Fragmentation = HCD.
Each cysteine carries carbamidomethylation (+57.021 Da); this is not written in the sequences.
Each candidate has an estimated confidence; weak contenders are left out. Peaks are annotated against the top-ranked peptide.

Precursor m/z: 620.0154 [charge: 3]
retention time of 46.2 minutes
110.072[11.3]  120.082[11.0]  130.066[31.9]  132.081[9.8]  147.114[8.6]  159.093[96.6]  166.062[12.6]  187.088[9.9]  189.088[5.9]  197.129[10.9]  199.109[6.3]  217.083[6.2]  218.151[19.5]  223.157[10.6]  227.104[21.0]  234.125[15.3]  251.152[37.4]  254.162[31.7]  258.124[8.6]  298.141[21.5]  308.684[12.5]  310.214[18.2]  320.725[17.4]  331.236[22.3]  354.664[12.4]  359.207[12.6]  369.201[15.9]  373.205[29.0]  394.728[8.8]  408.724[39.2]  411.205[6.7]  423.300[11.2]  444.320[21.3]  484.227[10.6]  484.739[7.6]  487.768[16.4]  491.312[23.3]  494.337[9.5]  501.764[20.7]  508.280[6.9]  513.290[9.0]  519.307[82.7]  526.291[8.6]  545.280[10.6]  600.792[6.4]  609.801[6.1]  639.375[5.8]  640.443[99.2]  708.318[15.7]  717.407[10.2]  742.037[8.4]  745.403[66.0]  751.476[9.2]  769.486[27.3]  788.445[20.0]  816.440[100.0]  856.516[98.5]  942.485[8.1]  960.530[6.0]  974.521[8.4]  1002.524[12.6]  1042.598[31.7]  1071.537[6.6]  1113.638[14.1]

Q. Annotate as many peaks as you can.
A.
* 147.114 = y1+
* 159.093 = immonium W
* 189.088 = internal SE-CO
* 197.129 = internal PV
* 199.109 = internal PE-CO
* 217.083 = internal SE
* 218.151 = y2+
* 227.104 = internal PE
* 251.152 = b5-H2O++
* 254.162 = b2+
* 258.124 = internal AW
* 298.141 = internal APE
* 308.684 = b6++
* 310.214 = internal PVL
* 320.725 = y6++
* 331.236 = y3+
* 373.205 = b7++
* 408.724 = b8++
* 423.300 = internal PVLL
* 444.320 = y4+
* 491.312 = a5+
* 494.337 = internal PVLLA
* 501.764 = b9++
* 513.290 = y9-NH3++
* 519.307 = b5+
* 545.280 = b10++
* 600.792 = b11-H2O++
* 609.801 = b11++
* 640.443 = y6+
* 717.407 = a7+
* 745.403 = b7+
* 751.476 = y7-H2O+
* 769.486 = y7+
* 788.445 = a8+
* 816.440 = b8+
* 856.516 = y8+
* 974.521 = a9+
* 1002.524 = b9+
* 1042.598 = y9+
* 1071.537 = b10-H2O+
* 1113.638 = y10+

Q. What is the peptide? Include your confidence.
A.
1) PRPPAPEAWSEPVLLAK: confident, 99%